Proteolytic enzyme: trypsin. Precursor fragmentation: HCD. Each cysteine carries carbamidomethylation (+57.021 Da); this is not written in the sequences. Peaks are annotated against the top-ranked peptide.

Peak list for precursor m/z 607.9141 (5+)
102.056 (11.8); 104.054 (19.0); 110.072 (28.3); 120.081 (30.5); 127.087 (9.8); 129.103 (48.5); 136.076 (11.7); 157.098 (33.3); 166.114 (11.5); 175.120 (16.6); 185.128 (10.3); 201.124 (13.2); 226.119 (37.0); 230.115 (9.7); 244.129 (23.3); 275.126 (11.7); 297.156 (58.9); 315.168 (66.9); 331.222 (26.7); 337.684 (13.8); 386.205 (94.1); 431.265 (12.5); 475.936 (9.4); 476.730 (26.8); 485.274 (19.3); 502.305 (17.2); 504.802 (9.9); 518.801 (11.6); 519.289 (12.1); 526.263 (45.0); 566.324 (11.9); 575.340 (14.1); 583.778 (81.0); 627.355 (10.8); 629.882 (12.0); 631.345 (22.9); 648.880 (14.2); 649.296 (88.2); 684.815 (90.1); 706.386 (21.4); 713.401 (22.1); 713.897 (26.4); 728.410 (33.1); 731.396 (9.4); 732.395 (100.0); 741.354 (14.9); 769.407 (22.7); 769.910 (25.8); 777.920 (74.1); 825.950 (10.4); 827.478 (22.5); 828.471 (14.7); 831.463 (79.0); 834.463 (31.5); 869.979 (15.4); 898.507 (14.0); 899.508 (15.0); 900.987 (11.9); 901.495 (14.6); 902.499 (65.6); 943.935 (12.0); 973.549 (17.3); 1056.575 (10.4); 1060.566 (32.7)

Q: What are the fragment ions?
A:
imm. E: 102.056
imm. M: 104.054
imm. H: 110.072
imm. F: 120.081
b2++: 129.103
imm. Y: 136.076
y2++: 166.114
y1: 175.120
int(LA): 185.128
int(SL): 201.124
int(LSN-H2O): 297.156
int(LSN): 315.168
y2: 331.222
y5++: 337.684
b12+++: 475.936
y7++: 476.730
b9++: 518.801
y8++: 526.263
b10++: 575.340
y9++: 583.778
b11++: 648.880
y10++: 649.296
y11++: 684.815
b12++: 713.401
b12++ isotope: 713.897
y12++: 741.354
b13-NH3++: 769.407
b13-NH3++ isotope: 769.910
b13++: 777.920
b14-NH3++: 825.950
b14++: 834.463
b15++: 869.979
y15++: 943.935

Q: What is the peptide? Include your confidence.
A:
- KKLQSLSNHLFEELAMDVYDEVDRR (prob. 0.99)